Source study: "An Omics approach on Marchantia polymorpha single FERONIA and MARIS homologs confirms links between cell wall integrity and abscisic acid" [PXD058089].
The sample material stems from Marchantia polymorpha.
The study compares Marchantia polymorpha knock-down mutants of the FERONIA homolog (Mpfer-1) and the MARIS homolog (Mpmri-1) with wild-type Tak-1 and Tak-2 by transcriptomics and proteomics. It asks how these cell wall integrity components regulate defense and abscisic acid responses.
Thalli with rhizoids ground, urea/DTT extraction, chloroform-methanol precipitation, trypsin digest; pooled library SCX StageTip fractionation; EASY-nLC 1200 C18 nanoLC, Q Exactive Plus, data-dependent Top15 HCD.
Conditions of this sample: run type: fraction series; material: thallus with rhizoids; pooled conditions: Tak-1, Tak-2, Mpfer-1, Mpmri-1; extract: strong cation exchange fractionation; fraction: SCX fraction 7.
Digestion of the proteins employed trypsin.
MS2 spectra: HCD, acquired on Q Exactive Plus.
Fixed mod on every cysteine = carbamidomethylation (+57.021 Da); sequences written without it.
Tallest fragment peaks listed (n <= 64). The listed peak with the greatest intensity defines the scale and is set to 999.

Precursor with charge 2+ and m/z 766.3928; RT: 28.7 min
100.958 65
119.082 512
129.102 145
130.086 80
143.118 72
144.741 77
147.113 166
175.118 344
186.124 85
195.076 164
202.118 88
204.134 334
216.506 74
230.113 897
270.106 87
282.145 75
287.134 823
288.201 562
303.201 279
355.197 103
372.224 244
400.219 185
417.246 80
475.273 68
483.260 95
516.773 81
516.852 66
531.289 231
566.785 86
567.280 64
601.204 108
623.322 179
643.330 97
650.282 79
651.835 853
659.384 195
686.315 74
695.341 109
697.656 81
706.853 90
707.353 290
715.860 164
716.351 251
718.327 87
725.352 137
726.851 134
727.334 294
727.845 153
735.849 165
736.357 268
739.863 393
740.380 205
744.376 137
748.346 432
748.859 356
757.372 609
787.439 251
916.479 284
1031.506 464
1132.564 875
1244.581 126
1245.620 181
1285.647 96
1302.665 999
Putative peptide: TQGLTDEQKNEIR, 99%
Elemental formula: C62H106N20O25
Calculated monoisotopic mass: 1530.7638 Da
Mass error: +4.7 ppm
Share of listed intensity explained: 63%
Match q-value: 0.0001
Neutral mass: 1530.771 Da
Order taken from the database: none
Annotated peaks:
  175.118 y1
  202.118 a2
  230.113 b2
  270.106 b3-NH3
  287.134 b3
  288.201 y2
  372.224 a4
  400.219 b4
  417.246 y3
  483.260 b5-H2O
  531.289 y4
  566.785 y9++
  623.322 y10++
  643.330 y11-NH3++
  651.835 y11++
  659.384 y5
  706.853 y12-H2O++
  707.353 y12-NH3++
  715.860 y12++
  727.334 b7-H2O
  757.372 precursor-H2O++
  787.439 y6
  916.479 y7
  1031.506 y8
  1132.564 y9
  1244.581 b11
  1245.620 y10
  1285.647 y11-NH3
  1302.665 y11